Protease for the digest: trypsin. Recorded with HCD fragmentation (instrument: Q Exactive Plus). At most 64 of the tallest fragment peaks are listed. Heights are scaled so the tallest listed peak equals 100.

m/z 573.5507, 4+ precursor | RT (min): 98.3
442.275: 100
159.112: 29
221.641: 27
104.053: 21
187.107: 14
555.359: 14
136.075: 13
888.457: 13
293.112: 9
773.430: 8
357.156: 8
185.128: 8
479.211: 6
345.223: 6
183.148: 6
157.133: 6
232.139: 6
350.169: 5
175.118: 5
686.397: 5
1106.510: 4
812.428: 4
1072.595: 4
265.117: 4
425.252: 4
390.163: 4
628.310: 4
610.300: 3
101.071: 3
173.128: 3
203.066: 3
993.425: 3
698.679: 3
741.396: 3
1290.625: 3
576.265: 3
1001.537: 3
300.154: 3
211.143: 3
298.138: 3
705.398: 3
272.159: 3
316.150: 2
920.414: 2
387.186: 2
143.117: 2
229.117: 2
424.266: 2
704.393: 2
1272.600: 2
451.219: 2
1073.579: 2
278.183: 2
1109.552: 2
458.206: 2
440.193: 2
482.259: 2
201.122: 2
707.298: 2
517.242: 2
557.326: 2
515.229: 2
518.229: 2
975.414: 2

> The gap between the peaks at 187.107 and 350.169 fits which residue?
Observed difference: 163.062. Matching residue: tyrosine (Y). Residue mass: 163.063.

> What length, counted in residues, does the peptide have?
A total of 21 residues.

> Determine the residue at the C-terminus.
Arginine, R.

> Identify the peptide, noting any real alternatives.
- SVYEPMQTGLIAIDSMIPIGR - 0.99

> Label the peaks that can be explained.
{"y1": 175.118, "y2": 232.139, "y3": 345.223, "y4": 442.275, "y4^2": 221.641, "y5": 555.359, "y5^2": 278.183, "y6": 686.397, "y7": 773.430, "y8": 888.457, "y9": 1001.537, "b2": 187.107, "b3": 350.169, "b4": 479.211, "b5": 576.265, "b6": 707.298, "b9": 993.425, "b10": 1106.510, "b12": 1290.625, "y4-H2O": 424.266, "y4-NH3": 425.252, "b9-H2O": 975.414, "a2": 159.112, "a4": 451.219, "internal-IA-CO": 157.133, "internal-IP-CO": 183.148, "internal-IA": 185.128, "internal-ID-CO": 201.122, "internal-DS": 203.066, "internal-IP": 211.143, "internal-ID": 229.117, "internal-YE-CO": 265.117, "internal-TGL": 272.159, "internal-YE": 293.112, "internal-IDS-H2O": 298.138, "internal-AID": 300.154, "internal-IDS": 316.150, "internal-PMQ": 357.156, "internal-AIDS": 387.186, "internal-YEP": 390.163, "internal-PMQT": 458.206, "internal-PMQTG": 515.229, "internal-PMQTGL": 628.310, "Q immonium": 101.071, "M immonium": 104.053, "Y immonium": 136.075}

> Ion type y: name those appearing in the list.
y1, y2, y3, y4, y5, y6, y7, y8 and y9.

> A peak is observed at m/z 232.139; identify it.
The peak at m/z 232.139 is assigned to y2, which represents the last 2 residues (GR), charge 1+.